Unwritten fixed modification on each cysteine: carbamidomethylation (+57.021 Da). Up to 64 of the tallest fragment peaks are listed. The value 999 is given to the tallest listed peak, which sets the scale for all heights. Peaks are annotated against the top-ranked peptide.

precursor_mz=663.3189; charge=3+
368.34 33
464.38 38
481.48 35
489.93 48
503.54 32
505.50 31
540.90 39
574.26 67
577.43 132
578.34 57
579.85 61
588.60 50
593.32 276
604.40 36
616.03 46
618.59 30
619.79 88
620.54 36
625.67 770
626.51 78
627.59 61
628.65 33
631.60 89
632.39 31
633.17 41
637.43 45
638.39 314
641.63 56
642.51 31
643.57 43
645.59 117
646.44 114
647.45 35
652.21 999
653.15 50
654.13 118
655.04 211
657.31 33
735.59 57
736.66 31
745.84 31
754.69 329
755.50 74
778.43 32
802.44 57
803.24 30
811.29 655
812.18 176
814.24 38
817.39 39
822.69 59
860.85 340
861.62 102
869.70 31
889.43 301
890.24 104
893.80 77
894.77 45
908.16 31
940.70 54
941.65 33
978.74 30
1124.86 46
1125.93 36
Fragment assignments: 616.03 is y9++ | 754.69 is y11++ | 811.29 is y12++ | 860.85 is y13++ | 593.32 is y14+++ | 625.67 is y15+++
Interpretation: NPGVLYNHDNEFLHYR [99%]
Precursor mass error: +0.6 ppm
Matched intensity: 33%
Backbone bonds with an ion: 6 of 15
Protein: VDE lipocalin domain-containing protein (SELMODRAFT_182267, D8SSC3)
Organism: Selaginella moellendorffii

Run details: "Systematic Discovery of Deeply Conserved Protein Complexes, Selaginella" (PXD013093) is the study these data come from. Species: Selaginella moellendorffii. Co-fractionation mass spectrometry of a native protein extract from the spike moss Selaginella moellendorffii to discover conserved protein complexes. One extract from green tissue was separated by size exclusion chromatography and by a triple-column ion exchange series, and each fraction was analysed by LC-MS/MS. The sample: run type: fraction series; material: green tissue; extract: native protein extract, size exclusion chromatography; fraction: SEC fraction 30. Proteins were subjected to digestion with trypsin. Recorded on Orbitrap Fusion Lumos. Fragments were measured at unit resolution, so match them within 0.5 m/z.